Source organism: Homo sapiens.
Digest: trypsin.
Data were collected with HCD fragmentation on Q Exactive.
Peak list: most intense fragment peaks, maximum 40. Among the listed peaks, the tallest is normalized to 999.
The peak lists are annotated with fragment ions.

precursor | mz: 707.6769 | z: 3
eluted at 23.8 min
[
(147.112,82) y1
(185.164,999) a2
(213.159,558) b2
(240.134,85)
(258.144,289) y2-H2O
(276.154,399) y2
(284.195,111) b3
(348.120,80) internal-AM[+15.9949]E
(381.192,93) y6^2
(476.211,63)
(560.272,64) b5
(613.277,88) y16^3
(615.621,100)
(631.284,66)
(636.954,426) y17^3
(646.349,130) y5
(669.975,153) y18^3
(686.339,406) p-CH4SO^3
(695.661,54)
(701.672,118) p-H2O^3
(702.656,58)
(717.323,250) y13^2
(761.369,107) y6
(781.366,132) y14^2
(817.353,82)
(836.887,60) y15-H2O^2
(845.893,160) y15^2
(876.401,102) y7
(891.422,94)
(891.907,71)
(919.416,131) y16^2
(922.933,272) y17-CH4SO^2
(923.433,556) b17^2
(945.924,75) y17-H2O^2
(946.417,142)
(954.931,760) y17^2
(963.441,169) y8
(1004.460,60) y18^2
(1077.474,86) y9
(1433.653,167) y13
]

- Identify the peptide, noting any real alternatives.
  LVAM[+15.9949]EKPASTNSDDVRDEK
Confidence in the match: confident, 99%
Runners-up: none